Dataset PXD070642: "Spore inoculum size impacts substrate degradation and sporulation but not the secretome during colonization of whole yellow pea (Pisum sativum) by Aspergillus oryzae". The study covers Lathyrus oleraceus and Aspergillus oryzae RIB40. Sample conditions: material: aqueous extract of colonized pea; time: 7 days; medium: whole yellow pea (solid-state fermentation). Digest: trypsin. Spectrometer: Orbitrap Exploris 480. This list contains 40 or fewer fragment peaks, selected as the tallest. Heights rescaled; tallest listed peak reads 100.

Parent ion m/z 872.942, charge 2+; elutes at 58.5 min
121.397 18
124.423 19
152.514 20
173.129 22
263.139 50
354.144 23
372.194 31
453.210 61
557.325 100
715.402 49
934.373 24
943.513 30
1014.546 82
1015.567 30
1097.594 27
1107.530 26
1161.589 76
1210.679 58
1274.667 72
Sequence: EGANVLM[Oxidation]ADISAPALEK
ID confidence: 0.90
Mods: oxidation on M7
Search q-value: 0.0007
Protein: DNA, SC009 (AO090009000559, Q2UTX0)
Position in protein: 33-49
Order taken from the database: E1-V5, D9-I10, S11-A12, P13-K17
Annotated peaks:
121.397 18 none
124.423 19 none
152.514 20 none
173.129 22 none
263.139 50 none
354.144 23 b4-H2O
372.194 31 none
453.210 61 b5-H2O
557.325 100 y5
715.402 49 y7
934.373 24 none
943.513 30 y9
1014.546 82 y10
1015.567 30 none
1097.594 27 none
1107.530 26 none
1161.589 76 y11
1210.679 58 y12-CH4SO
1274.667 72 y12